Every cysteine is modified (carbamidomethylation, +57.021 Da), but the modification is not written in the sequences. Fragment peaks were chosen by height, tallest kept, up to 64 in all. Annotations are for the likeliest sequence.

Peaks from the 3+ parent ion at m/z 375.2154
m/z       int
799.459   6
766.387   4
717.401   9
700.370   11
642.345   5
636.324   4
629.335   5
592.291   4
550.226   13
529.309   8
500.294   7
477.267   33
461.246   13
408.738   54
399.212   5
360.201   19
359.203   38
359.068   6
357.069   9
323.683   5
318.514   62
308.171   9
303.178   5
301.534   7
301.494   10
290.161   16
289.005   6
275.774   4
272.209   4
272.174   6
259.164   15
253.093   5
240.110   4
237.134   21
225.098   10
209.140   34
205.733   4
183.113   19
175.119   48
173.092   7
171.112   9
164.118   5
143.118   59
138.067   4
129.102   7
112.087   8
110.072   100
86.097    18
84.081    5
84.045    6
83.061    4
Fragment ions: y1 +R at 175.119; y4²⁺ +SVR at 259.164; y5²⁺ +E at 323.683; y6 +A at 717.401; y6²⁺ at 359.203; y7²⁺ +V at 408.738; y8²⁺ +H at 477.267; y8³⁺ at 318.514; b2 +AV at 171.112; b3 +H at 308.171; y4-NH3 at 500.294; y5-NH3 at 629.335; y6-NH3 at 700.370; b3-H2O at 290.161; a2 at 143.118; internal VH-CO at 209.140; internal VH at 237.134; imm E-H2O at 84.045; imm H at 110.072; imm R-NH3 at 112.087
Candidates: {"AVHVAESVRR": "99%"}
Mods: none
Elemental formula: C47H82N18O14
Calculated monoisotopic mass: 1122.6258 Da
Mass error: -1.3 ppm
Intensity explained: 70%
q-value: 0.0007
Protein: MoxR family ATPase (OGH68_09145, A0ABY6I7C0)
Protein's organism: Streptomyces peucetius
Neutral mass: 1122.624 Da
Order not fixed by the main ion series: A1-V2, S7-R9

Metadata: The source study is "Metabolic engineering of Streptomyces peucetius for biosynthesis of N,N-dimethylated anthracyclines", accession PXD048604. The material is from Streptomyces peucetius subsp. caesius. The digesting enzyme was trypsin. Acquired on Q Exactive HF with HCD.